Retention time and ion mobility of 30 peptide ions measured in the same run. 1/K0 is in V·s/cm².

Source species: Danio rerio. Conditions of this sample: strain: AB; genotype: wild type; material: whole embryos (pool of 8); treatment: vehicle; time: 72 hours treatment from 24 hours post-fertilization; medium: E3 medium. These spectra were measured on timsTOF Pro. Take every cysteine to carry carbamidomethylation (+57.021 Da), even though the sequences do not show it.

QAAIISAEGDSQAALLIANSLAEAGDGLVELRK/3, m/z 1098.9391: 68.1 min, 1/K0 1.253
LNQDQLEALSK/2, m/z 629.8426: 55.4 min, 1/K0 0.899
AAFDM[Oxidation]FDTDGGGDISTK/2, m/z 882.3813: 56.6 min, 1/K0 1.046
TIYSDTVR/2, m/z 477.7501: 52.6 min, 1/K0 0.798
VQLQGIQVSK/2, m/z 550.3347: 55.6 min, 1/K0 0.843
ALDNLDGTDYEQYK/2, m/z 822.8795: 53.7 min, 1/K0 1.024
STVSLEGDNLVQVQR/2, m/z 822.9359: 58.6 min, 1/K0 1.010
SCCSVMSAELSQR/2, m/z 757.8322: 53.4 min, 1/K0 0.981
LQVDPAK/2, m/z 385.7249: 22.8 min, 1/K0 0.701
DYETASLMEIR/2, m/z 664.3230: 64.5 min, 1/K0 0.920
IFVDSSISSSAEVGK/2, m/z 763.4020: 60.9 min, 1/K0 0.987
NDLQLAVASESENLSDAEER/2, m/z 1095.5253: 61.3 min, 1/K0 1.170
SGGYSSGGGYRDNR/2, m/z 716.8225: 17.6 min, 1/K0 0.950
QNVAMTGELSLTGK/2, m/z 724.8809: 62.2 min, 1/K0 0.973
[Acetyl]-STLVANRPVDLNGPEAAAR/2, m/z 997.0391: 60.8 min, 1/K0 1.167
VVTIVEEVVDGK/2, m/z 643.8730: 67.2 min, 1/K0 0.921
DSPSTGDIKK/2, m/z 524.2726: 17.9 min, 1/K0 0.802
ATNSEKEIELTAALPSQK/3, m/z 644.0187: 67.3 min, 1/K0 0.902
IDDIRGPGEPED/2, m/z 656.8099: 51.7 min, 1/K0 0.884
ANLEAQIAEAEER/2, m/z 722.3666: 59.2 min, 1/K0 0.946
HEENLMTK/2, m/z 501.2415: 19.3 min, 1/K0 0.791
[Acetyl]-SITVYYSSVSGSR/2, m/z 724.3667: 49.7 min, 1/K0 1.001
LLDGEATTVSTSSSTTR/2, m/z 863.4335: 52.1 min, 1/K0 1.055
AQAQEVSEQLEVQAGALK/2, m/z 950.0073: 57.5 min, 1/K0 1.094
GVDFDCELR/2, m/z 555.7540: 60.8 min, 1/K0 0.850
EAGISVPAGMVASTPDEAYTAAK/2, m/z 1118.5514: 62.1 min, 1/K0 1.195
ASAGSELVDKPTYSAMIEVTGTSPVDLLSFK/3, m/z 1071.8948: 67.8 min, 1/K0 1.040
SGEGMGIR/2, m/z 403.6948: 21.6 min, 1/K0 0.726
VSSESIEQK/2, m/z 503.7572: 19.2 min, 1/K0 0.798
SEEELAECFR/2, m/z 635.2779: 56.9 min, 1/K0 0.888